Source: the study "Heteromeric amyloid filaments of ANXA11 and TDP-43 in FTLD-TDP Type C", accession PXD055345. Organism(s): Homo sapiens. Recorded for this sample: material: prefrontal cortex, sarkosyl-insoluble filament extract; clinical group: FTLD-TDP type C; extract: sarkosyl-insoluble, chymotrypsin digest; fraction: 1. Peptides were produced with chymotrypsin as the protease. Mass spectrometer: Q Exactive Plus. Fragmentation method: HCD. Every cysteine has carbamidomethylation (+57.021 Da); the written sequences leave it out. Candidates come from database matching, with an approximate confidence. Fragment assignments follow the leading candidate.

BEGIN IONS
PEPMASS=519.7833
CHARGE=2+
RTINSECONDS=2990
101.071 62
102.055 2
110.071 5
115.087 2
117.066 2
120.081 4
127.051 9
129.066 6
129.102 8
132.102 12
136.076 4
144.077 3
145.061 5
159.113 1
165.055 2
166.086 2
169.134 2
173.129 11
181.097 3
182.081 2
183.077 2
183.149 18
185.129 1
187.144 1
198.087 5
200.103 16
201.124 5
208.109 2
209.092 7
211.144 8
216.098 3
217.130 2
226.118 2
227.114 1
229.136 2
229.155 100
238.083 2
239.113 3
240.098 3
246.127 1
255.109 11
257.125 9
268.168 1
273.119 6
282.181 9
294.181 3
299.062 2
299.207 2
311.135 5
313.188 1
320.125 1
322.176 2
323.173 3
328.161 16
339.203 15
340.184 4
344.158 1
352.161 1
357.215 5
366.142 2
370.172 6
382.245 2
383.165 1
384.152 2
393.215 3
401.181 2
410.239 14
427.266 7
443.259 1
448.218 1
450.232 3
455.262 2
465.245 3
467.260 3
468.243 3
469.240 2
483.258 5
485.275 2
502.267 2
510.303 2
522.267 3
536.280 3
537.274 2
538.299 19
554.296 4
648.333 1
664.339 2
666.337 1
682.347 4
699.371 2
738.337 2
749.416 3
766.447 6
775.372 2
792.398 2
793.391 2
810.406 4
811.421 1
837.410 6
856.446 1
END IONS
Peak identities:
y1+: 132.102
y2+: 229.155
y3+: 357.215
y4+: 485.275
y7+: 766.447
b2+: 145.061
b3+: 273.119
b4+: 370.172
b5+: 483.258
b6+: 554.296
b7+: 682.347
b8+: 810.406
y2-H2O+: 211.144
y3-H2O+: 339.203
y3-NH3+: 340.184
y4-H2O+: 467.260
y4-NH3+: 468.243
y7-NH3+: 749.416
b2-H2O+: 127.051
b3-H2O+: 255.109
b4-H2O+: 352.161
b5-H2O+: 465.245
b6-H2O+: 536.280
b6-NH3+: 537.274
b7-H2O+: 664.339
b8-H2O+: 792.398
b8-NH3+: 793.391
a2+: 117.066
a5+: 455.262
PIA internal: 282.181
IAQ internal: 313.188
AQQ internal: 328.161
QPIA internal: 410.239
PIAQQ internal: 538.299
imm(Q): 101.071
Match: GSQPIAQQPL
How sure: firm, 99%
PTMs: none
Molecular formula: C45H75N13O15
Theoretical neutral mass: 1037.5506 Da
Mass error: +1.4 ppm
Intensity explained: 63%
Bonds covered: 8 of 9
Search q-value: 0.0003